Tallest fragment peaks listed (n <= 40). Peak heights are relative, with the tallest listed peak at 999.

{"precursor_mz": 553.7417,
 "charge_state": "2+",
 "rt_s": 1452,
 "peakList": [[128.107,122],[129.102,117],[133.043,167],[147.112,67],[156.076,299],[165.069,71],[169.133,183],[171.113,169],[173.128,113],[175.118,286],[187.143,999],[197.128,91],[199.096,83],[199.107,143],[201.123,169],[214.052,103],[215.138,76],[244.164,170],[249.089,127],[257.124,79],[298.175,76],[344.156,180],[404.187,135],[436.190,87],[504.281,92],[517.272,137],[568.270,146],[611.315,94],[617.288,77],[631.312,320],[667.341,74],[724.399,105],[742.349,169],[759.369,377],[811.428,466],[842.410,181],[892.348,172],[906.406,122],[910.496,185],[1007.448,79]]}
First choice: TIC[Carbamidomethyl]DSSVSTH
How sure: 0.99
Lower-ranked matches: -
Mods: carbamidomethylation on C3
Elemental formula: C43H71N13O19S
Cleavage: one end was not made by the enzyme
Explained peaks: 133.043 -> imm C(cam) | 156.076 -> y1 | 187.143 -> a2 | 197.128 -> b2-H2O | 215.138 -> b2 | 257.124 -> y2 | 344.156 -> y3 | 617.288 -> y6 | 892.348 -> y8

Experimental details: In terms of species, the sample is from Homo sapiens. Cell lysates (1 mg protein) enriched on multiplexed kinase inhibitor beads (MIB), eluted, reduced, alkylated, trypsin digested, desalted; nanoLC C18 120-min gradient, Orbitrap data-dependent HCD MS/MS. Sample details: strain: hTERT ipn02.3 2lambda Schwann cell line; material: cultured Schwann cells; genotype: NF2 knockout; clone: NF2 knockout clone 3; medium: DMEM with 10% fetal bovine serum; extract: multiplexed kinase inhibitor bead (MIB) enrichment. Digestion protease: trypsin. The instrument in this experiment was Q Exactive HF; ions were fragmented by HCD.